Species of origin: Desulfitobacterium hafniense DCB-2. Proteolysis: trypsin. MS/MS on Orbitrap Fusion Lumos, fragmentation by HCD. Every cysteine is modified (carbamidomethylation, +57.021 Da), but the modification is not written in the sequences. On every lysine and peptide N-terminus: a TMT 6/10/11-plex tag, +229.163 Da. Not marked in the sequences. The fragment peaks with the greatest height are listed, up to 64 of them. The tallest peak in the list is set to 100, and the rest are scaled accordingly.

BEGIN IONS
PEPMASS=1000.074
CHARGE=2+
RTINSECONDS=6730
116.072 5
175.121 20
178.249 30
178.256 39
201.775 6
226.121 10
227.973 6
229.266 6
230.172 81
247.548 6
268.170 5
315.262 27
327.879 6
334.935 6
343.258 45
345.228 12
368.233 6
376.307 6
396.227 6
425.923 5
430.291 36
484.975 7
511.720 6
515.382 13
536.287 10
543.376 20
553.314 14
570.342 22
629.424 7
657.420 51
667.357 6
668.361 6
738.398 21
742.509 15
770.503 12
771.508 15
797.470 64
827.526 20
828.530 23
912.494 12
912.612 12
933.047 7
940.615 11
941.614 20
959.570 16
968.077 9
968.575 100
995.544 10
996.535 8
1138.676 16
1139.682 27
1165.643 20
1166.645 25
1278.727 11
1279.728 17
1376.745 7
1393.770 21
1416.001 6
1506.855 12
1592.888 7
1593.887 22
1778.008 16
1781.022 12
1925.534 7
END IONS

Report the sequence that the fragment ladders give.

Precursor m/z = 1000.074, charge = 2+, neutral mass = 1998.133 Da.

Start at 19.018 (water plus a proton) and follow the y series from the C-terminus:
y1 175.121: +156.103 = R
y3 345.228: +170.107 = possibly A + V, or G + L/I
y5 570.342: +225.114 = possibly P + Q
y7 797.470: +227.128 = possibly A + R, or L/I + N, or Q + V
y8 912.494: +115.024 = D
From the final y ion to the whole peptide (MH+): 1086.65 = a gap of unknown composition

From the N-terminus, the b series, with one proton (1.007) as its origin:
b1 343.258: +342.251 = L/I with the terminal +229.16
b2 430.291: +87.033 = S
b3 543.376: +113.085 = L/I
b4 657.420: +114.044 = N
b5 770.503: +113.083 = L/I
b6 827.526: +57.023 = G
b7 940.615: +113.089 = L/I

The complement of y 912.494 lies 147.04 from b 940.615: M(+15.99)

These steps get as far as LSLNLGLM(+15.99)D<gap 227.128><gap 225.114><gap 170.107>R, leaving the gaps open. Any L could be I.

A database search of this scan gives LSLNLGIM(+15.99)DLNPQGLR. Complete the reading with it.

- LN: calculated 227.127, observed 227.128
- PQ: calculated 225.111, observed 225.114
- GL: calculated 170.106, observed 170.107
The peptide's calculated mass is 1998.113 Da.

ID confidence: 0.99
Ions assigned: 175.121 y_1 | 230.172 cleaved tag | 315.262 a_1 | 343.258 b_1 | 345.228 y_3 | 396.227 internal PQGL | 430.291 b_2 | 515.382 a_3 | 543.376 b_3 | 553.314 y_5-NH3 | 570.342 y_5 | 629.424 a_4 | 657.420 b_4 | 667.357 y_6-NH3 | 742.509 a_5 | 770.503 b_5 | 797.470 y_7 | 827.526 b_6 | 912.494 y_8 | 912.612 a_7 | 940.615 b_7 | 968.077 precursor-CH4SO(2+) | 1138.676 b_9-CH4SO | 1165.643 y_11-CH4SO | 1166.645 y_11-CH4SO+i | 1278.727 y_12-CH4SO | 1279.728 y_12-CH4SO+i | 1592.888 y_15-CH4SO